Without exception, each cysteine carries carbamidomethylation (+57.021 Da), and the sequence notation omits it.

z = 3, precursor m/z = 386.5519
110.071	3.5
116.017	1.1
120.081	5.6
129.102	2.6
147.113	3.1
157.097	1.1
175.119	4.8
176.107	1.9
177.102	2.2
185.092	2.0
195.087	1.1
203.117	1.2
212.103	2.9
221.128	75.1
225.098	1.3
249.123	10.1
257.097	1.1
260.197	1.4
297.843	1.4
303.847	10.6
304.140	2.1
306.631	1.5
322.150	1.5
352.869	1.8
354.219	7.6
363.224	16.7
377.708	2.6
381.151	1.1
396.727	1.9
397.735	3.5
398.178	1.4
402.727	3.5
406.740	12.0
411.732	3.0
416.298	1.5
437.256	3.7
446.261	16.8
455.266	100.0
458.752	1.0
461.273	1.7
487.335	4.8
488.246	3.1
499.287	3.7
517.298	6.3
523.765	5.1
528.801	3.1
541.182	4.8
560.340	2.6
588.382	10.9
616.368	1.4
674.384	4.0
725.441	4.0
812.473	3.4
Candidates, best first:
* TFPSHTALKR 99%
Molecular formula: C52H84N16O14; Precursor mass error: -1.2 ppm; Matched intensity: 81%; Neutral mass: 1156.634 Da; Order not fixed by the main ion series: L8-K9
Annotation:
y(1)	175.119
y(3)	416.298
y(4)	487.335
y(5)	588.382
y(6)	725.441
y(6)^2	363.224
y(7)	812.473
y(7)^2	406.740
y(8)^2	455.266
y(8)^3	303.847
y(9)^2	528.801
y(9)^3	352.869
b(2)	249.123
y(6)-H2O^2	354.219
y(7)-H2O^2	397.735
y(8)-H2O^2	446.261
a(2)	221.128
int(PS-CO)	157.097
int(PS)	185.092
int(SH)	225.098
int(PSH-H2O)	304.140
int(PSH)	322.150
imm. H	110.071
imm. F	120.081

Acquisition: Recorded for this sample: run type: standard. Acquired with HCD fragmentation. No biological sample was used; the peptides were synthesised.